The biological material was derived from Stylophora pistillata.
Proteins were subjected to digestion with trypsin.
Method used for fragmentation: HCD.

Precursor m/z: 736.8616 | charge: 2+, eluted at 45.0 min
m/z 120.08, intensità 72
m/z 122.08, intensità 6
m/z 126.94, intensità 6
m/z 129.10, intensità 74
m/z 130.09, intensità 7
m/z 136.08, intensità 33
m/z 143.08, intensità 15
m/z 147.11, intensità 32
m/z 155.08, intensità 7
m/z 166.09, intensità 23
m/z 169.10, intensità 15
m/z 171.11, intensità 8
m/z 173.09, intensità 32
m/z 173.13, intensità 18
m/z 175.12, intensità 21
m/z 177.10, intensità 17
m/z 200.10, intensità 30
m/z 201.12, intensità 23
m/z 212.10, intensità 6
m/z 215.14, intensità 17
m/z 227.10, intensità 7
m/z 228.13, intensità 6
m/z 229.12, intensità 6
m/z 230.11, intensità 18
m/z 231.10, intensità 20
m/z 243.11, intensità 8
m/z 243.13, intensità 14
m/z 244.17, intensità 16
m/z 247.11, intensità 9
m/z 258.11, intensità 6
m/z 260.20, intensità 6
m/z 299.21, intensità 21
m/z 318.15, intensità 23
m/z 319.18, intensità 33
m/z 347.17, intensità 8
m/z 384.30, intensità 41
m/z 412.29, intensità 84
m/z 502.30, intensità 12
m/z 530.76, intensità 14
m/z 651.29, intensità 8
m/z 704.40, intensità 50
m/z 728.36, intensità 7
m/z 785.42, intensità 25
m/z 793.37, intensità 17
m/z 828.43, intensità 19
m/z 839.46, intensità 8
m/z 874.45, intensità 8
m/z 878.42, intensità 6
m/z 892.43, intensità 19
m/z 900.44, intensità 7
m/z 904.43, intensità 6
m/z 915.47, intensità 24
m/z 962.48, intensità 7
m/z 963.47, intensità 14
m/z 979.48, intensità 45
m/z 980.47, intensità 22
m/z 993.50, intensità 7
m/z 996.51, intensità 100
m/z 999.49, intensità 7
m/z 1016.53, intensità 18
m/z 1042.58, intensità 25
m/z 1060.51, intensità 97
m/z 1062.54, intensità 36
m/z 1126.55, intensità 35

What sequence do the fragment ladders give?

Precursor at m/z 736.8616 and 2+, hence neutral mass 1471.709 Da.

Stepping through the y ions from the C-terminus, beginning from water plus a proton (19.018):
y1 147.11: +128.09 = K
y2 260.20: +113.09 = L/I
y(n) 793.37: +533.17 = a gap, not read here
y(n) 892.43: +99.06 = V
y(n) 979.48: +87.05 = S
y(n) 1126.55: +147.07 = F
Step from the last y ion to MH+: 346.17 = a gap, not read here

Series: b; read from: N-terminus; start: a proton (1.007):
b2 143.08: +142.07 = tentatively A + A
b3 200.10: +57.02 = G
b4 347.17: +147.07 = F

That gives [142.07]GFFSV[533.17]LK; these steps do not settle the rest. Each L may be isoleucine.

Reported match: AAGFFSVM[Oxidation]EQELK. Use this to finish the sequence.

142.07: AA, 142.074 by calculation
533.17: M[Oxidation]EQE, 533.179 by calculation
The whole peptide comes to 1471.702 Da, against 1471.709 measured.

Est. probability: 0.99
Fragment matches: imm. F at 120.08, y1-H2O at 129.10, y1-NH3 at 130.09, b2 at 143.08, y1 at 147.11, b3 at 200.10, y2 at 260.20, a4 at 319.18, b4 at 347.17, y6 at 793.37, y7 at 892.43, y8 at 979.48, y9-CH4SO at 1062.54, y9 at 1126.55